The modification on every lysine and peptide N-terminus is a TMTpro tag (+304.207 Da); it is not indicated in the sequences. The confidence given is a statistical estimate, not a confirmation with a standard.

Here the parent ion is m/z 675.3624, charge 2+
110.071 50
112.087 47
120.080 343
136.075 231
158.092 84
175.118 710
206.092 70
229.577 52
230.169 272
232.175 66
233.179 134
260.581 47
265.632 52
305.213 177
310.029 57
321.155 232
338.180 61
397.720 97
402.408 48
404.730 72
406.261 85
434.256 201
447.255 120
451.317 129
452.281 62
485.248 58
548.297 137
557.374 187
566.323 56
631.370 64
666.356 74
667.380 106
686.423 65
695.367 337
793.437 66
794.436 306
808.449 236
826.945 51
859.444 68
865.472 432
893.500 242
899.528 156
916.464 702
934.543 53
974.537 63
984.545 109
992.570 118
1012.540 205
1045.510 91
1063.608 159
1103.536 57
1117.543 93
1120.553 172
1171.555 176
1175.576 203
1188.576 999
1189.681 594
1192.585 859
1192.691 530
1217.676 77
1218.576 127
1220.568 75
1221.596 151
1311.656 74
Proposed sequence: EGGFLGFYR (prob. 99%)
PTMs: only the fixed ones
Molecular formula: C58[13C]7H93N13[15N]2O16
Monoisotopic mass: 1348.7100 Da
Precursor mass error: +0.2 ppm
Matched intensity: 38%
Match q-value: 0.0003
Source protein: Solute carrier family 25 member 16 (Slc25a16, Q8C0K5)
Location: 182-190
Interpreted peaks: imm. R-NH3 at 112.087, imm. F at 120.080, imm. Y at 136.075, y(1)-NH3 at 158.092, y(1) at 175.118, cleaved tag at 305.213, y(2)-NH3 at 321.155, y(2) at 338.180, a(1) at 406.261, b(1) at 434.256, y(3) at 485.248, b(3) at 548.297, p-H2O++ at 666.356, b(4) at 695.367, b(5) at 808.449, y(7) at 859.444, b(6) at 865.472, y(8) at 916.464, a(7) at 984.545, b(7) at 1012.540

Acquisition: Sample from Mus musculus. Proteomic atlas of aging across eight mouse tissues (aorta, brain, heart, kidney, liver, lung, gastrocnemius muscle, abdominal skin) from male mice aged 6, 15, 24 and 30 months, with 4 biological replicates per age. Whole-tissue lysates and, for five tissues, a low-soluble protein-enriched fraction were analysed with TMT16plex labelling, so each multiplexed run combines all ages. Conditions of this sample: strain: C57BL/6J; genotype: wild type; mixed in run: ages 6, 15, 24 and 30 months. Enzyme: trypsin. MS/MS acquired on Orbitrap Fusion Lumos.